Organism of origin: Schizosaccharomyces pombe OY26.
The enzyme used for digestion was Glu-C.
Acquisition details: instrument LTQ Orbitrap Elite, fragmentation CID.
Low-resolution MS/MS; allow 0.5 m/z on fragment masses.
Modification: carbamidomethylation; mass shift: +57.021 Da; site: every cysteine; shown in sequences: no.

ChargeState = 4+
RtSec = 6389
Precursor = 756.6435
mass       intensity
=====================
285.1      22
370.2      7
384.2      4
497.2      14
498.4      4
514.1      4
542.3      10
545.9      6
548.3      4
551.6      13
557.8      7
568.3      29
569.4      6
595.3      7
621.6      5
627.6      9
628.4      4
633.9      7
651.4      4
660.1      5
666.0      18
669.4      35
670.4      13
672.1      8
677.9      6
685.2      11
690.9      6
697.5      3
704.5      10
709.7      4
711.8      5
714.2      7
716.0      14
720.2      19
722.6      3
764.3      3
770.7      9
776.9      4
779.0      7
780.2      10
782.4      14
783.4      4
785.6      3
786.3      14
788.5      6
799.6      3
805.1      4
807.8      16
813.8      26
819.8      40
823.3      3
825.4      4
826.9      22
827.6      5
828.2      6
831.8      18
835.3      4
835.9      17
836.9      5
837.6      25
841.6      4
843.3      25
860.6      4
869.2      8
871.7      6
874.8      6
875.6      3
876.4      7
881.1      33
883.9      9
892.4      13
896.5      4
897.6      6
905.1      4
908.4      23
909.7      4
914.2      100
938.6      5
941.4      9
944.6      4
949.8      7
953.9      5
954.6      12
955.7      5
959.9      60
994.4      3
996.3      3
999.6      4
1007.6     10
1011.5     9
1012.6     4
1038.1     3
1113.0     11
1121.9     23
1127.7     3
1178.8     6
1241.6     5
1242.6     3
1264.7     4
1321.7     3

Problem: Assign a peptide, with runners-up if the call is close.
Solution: QQLKSFPSGKPLNMILDDGGDLTALVHE [0.99]

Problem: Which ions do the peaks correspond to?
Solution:
285.1 y2
370.2 b3
384.2 y3
497.2 y4
568.3 y5
569.4 y5 iso1
669.4 y6
670.4 y6 iso1
779.0 b14++
782.4 y7
783.4 y7 iso1
819.8 b23+++
826.9 b15-NH3++ or b15-H2O++
835.9 b15++
881.1 b25+++
892.4 b16++
897.6 y8
954.6 y9
955.7 y9 iso1
959.9 b27+++ or y27-H2O+++
1011.5 y10
1012.6 y10 iso1
1113.0 b21-NH3++ or b21-H2O++
1121.9 b21++
1241.6 y12
1242.6 y12 iso1

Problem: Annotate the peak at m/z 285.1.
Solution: The ion at m/z 285.1 is y2, corresponding to the last 2 residues (HE), charge 1+.

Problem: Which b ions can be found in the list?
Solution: b3, b14, b15, b16, b21, b23 and b25.

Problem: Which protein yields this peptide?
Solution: Adenosylhomocysteinase (pi047, O13639), residues 115 to 142.